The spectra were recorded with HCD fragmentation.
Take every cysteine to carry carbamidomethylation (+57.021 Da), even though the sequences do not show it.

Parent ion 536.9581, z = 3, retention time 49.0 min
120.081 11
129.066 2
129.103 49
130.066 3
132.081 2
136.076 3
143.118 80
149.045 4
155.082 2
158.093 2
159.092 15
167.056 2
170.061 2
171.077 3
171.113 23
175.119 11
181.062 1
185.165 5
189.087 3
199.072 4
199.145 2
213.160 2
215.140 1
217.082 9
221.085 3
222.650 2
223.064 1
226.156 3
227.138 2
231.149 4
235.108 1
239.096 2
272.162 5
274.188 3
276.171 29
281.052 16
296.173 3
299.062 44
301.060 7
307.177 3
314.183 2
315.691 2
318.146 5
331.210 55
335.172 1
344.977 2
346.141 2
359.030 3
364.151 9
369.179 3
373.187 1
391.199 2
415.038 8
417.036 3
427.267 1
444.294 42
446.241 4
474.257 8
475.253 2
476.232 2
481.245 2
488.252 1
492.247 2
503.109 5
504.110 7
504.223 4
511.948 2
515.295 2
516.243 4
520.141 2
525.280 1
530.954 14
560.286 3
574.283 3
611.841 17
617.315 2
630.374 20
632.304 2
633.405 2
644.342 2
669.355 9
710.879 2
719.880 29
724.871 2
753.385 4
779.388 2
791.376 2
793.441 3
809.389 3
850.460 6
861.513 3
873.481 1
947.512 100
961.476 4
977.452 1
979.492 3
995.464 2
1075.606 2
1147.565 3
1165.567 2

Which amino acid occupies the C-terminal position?
Arginine, R.

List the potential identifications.
GLTDFKPGYWIGVR
Confidence: firm
Competing matches: none

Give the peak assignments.
175.119 y1, 274.188 y2, 331.210 y3, 444.294 y4, 222.650 y4++, 630.374 y5, 315.691 y5++, 793.441 y6, 850.460 y7, 947.512 y8, 474.257 y8++, 1075.606 y9, 611.841 y10++, 669.355 y11++, 719.880 y12++, 171.113 b2, 272.162 b3, 979.492 b9, 1165.567 b10, 158.093 y1-NH3, 314.183 y3-NH3, 427.267 y4-NH3, 307.177 y5-NH3++, 710.879 y12-H2O++, 369.179 b4-H2O, 516.243 b5-H2O, 644.342 b6-H2O, 961.476 b9-H2O, 481.245 b9-H2O++, 1147.565 b10-H2O, 574.283 b10-H2O++, 143.118 a2, 530.954 prec-H2O+++, 155.082 int(PG), 189.087 int(TD-CO), 199.072 int(TD-H2O), 215.140 int(LT), 217.082 int(TD), 226.156 int(KP), 276.171 int(FK), 318.146 int(PGY), 346.141 int(TDF-H2O), 364.151 int(TDF), 391.199 int(DFK), 446.241 int(KPGY), 488.252 int(DFKP), 492.247 int(TDFK), 504.223 int(PGYW), 617.315 int(PGYWI), 120.081 immonium F, 136.076 immonium Y, 159.092 immonium W

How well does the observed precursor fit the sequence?
Since the calculated m/z is 536.9559, the error works out to +4.0 ppm.

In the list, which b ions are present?
b2, b3, b9 and b10.

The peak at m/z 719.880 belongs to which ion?
The annotation at m/z 719.880 is y12++, which stands for the last 12 residues (TDFKPGYWIGVR), charge 2+.